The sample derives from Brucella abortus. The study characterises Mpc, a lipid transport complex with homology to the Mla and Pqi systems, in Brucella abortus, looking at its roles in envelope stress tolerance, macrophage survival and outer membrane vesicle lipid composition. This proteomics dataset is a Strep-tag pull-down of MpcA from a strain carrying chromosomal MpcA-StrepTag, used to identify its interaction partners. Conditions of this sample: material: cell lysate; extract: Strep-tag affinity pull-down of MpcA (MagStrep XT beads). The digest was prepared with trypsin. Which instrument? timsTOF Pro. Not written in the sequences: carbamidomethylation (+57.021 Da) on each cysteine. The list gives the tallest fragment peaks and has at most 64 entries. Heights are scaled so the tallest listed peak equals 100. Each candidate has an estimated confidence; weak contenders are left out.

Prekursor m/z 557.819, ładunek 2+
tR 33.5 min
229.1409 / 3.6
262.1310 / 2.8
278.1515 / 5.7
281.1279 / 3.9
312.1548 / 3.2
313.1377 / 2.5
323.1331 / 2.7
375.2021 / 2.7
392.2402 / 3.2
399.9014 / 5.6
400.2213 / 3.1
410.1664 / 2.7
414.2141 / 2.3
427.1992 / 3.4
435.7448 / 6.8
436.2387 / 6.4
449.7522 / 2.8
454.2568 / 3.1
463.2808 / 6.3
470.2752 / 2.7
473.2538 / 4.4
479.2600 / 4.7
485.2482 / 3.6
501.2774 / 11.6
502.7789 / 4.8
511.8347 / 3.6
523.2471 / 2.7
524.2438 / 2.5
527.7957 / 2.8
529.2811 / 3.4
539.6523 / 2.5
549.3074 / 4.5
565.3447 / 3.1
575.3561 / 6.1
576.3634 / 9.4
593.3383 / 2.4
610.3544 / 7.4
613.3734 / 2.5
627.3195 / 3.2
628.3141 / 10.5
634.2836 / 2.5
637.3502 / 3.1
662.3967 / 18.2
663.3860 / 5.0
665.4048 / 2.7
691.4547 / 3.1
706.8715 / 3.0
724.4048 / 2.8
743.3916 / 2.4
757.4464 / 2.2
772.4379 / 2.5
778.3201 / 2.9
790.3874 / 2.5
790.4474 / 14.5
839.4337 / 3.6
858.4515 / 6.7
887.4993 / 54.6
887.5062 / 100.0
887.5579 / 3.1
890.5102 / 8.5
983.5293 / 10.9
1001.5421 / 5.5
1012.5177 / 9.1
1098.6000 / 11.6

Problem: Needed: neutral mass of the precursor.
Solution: Subtract 1.00728 from the m/z and multiply the result by 2: 1113.623 Da.

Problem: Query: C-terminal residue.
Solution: Lysine (K)

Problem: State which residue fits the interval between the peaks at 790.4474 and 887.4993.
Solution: A gap of 97.0519 fits proline (P), residue mass 97.0528.

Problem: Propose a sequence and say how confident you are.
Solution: INPQSLAIMK
Confidence in the match: near certain, 99%
Other possibilities: n/a

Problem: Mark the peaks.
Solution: 278.1515 -> y2 | 400.2213 -> int(QSLA) | 435.7448 -> y8-NH3++ | 501.2774 -> y9++ | 523.2471 -> b5-NH3 | 549.3074 -> parent-NH3++ | 575.3561 -> y5 | 610.3544 -> int(PQSLAI) | 662.3967 -> y6 | 724.4048 -> b7 | 772.4379 -> y7-H2O | 790.4474 -> y7 | 887.4993 -> y8 | 983.5293 -> y9-H2O | 1001.5421 -> y9

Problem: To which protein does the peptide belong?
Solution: PepSY domain-containing protein (BruAb2_0226, Q579L7), residues 35 to 44.